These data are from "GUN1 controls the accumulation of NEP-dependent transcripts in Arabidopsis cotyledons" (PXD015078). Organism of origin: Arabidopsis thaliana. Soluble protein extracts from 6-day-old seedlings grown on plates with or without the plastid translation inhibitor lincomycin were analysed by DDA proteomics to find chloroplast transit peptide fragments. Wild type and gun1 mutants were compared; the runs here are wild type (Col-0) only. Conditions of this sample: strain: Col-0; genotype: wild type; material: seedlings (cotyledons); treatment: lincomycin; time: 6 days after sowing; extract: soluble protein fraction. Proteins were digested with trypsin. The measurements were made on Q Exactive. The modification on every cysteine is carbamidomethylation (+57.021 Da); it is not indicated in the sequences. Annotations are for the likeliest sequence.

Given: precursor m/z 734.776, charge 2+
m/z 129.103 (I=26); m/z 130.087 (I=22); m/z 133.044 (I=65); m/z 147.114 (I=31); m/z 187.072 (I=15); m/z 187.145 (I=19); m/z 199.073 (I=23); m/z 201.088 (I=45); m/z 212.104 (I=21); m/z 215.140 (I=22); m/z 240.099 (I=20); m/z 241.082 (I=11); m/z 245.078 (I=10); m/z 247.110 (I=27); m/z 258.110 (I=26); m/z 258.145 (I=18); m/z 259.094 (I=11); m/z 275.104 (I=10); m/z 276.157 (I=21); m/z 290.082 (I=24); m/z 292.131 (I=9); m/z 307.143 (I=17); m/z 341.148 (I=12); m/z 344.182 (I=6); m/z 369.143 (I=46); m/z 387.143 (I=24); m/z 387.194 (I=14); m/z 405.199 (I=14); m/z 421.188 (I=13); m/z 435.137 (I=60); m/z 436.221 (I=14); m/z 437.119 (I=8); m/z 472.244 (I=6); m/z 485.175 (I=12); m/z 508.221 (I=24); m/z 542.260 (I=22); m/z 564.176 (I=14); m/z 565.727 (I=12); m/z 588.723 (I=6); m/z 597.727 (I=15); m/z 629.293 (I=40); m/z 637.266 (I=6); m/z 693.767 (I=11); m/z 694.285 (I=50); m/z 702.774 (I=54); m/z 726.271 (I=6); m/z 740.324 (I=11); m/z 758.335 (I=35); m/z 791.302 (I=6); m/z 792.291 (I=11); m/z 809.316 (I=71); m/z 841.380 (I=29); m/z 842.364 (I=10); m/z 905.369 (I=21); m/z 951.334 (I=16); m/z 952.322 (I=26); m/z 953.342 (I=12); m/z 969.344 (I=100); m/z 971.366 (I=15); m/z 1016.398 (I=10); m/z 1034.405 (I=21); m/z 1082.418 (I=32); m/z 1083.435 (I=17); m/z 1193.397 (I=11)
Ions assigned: 147.114 is y1, 276.157 is y2, 405.199 is y3, 542.260 is y4, 629.293 is y5, 758.335 is y6, 905.369 is y7, 1034.405 is y8, 597.727 is y9²⁺, 275.104 is b2, 435.137 is b3, 564.176 is b4, 1193.397 is b9, 129.103 is y1-H2O, 130.087 is y1-NH3, 258.145 is y2-H2O, 387.194 is y3-H2O, 740.324 is y6-H2O, 1016.398 is y8-H2O, 565.727 is y9-CH4SO²⁺, 588.723 is y9-H2O²⁺, 247.110 is a2, 702.774 is precursor-CH4SO²⁺, 726.271 is precursor-NH3²⁺, 437.119 is int CEM[Oxidation], 133.044 is C(cam) immonium
Proposed peptide: [Gln->pyro-Glu]-QYCEM[Oxidation]ESHEEK
ID confidence: 99%
Formula: C59H85N15O25S2; Share of listed intensity explained: 41%; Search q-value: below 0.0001; Residues whose order the peaks leave open: Q1-Y2